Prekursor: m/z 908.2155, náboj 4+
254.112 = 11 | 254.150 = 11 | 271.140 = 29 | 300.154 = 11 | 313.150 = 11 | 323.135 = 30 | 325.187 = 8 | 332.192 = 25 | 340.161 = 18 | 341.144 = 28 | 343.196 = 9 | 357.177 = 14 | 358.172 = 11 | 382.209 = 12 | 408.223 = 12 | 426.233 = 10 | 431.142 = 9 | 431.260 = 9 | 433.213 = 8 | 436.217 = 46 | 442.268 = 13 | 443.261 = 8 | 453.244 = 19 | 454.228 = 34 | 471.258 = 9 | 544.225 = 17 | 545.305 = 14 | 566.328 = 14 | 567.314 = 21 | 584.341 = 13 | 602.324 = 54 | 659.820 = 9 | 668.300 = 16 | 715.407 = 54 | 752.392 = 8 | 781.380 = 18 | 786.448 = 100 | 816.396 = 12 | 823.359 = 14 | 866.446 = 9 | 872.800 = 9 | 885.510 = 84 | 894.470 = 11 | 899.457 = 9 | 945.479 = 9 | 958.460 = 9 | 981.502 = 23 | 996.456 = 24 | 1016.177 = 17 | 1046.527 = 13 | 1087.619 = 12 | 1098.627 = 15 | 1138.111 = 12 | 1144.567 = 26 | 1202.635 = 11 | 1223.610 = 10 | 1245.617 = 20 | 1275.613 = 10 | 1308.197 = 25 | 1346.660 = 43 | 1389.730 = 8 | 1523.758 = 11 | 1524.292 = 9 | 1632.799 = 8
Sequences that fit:
#1 QAASLLADEDPDETSSSKR[Deamidated]PATFLNVVALGNVGAGK | 45%
#2 QAASLLADEDPDETSSSKRPATFLN[Deamidated]VVALGNVGAGK | 25%
#3 QAASLLADEDPDETSSSKRPATFLNVVALGNVGAGK isolated at M+1 | 15%
Measured neutral mass: 3628.833 Da
Ions assigned for the leading candidate:
| m/z | ion |
|---|---|
| 786.45 | y9+ |
| 885.51 | y10+ |
| 715.41 | y8+ |
| 602.32 | y7+ |
| 454.23 | b5-NH3+ |
| 271.14 | b3+ |
| 341.14 | b4-NH3+ |
| 332.19 | y4+ |
| 996.46 | b10-H2O+ |
| 567.31 | b6-NH3+ |
| 453.24 | b5-H2O+ |
| 340.16 | b4-H2O+ |
| 1016.18 | y30+++ |
| 668.30 | b19+++ |
| 1098.63 | y12+ |
| 566.33 | b6-H2O+ |
| 545.31 | y6+ |
| 584.34 | b6+ |
| 1087.62 | y22++ |
| 1138.11 | y23++ |
| 300.15 | int. LAD |
| 1202.64 | y24++ |
| 254.11 | b3-NH3+ |
| 1523.76 | y30++ |
| 358.17 | b4+ |
| 431.26 | y5+ |
| 471.26 | b5+ |
| 431.14 | int. ADED |
| 872.80 | y26+++ |
| 899.46 | b9+ |
| 343.20 | int. AASL |
| 443.26 | y10++ |
| 752.39 | b8-H2O+ |

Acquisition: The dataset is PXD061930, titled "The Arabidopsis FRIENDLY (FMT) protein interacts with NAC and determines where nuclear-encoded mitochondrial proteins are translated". The sample originates from Arabidopsis thaliana. Sample details: material: seedlings; time: 8 days growth, 6 h biotin labelling; medium: liquid medium; extract: streptavidin-purified biotinylated proteins, on-bead trypsin digest. Proteolysis: trypsin. MS used: Q Exactive Plus.